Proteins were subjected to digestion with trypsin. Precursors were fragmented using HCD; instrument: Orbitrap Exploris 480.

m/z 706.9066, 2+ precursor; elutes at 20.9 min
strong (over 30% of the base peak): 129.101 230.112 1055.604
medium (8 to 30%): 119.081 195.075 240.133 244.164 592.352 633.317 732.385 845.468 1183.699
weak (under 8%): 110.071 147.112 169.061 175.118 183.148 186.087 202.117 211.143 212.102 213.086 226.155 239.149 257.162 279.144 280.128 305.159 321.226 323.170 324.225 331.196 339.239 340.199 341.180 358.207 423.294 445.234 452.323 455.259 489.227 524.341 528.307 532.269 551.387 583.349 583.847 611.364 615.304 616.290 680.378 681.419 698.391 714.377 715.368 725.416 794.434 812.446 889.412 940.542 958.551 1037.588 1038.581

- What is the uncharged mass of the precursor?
  Multiplying (m/z − 1.00728) by 2 gives a neutral mass of 1411.799 Da.

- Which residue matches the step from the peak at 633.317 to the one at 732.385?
  Between the peaks lies a gap of 99.068, matching valine (V), for which the residue mass is 99.068.

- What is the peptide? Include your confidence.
  1) TQKPLIVTSNSPK | 99%

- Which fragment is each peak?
  129.101  y_1-H2O
147.112  y_1
183.148  internal PL-CO
202.117  a_2
211.143  internal PL
212.102  b_2-H2O
213.086  b_2-NH3
226.155  y_2-H2O
230.112  b_2
244.164  y_2
257.162  internal QK
324.225  internal PLI
331.196  y_3
339.239  internal KPL
340.199  b_3-H2O
341.180  b_3-NH3
358.207  b_3
423.294  internal PLIV
445.234  y_4
452.323  internal KPLI
455.259  b_4
524.341  internal PLIVT
528.307  y_10++
532.269  y_5
583.349  y_11-H2O++
583.847  y_11-H2O++ iso1
592.352  y_11++
615.304  y_6-H2O
616.290  y_6-NH3
633.317  y_6
681.419  b_6
698.391  precursor-NH3++
714.377  y_7-H2O
732.385  y_7
845.468  y_8
940.542  y_9-H2O
958.551  y_9
1037.588  y_10-H2O
1038.581  y_10-NH3
1055.604  y_10
1183.699  y_11

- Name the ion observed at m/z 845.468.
  Ion y_8 is the peak at m/z 845.468: the last 8 residues (IVTSNSPK), charge 1+.

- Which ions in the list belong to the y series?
  y1, y2, y3, y4, y5, y6, y7, y8, y9, y10 and y11.

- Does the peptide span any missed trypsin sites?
  None present.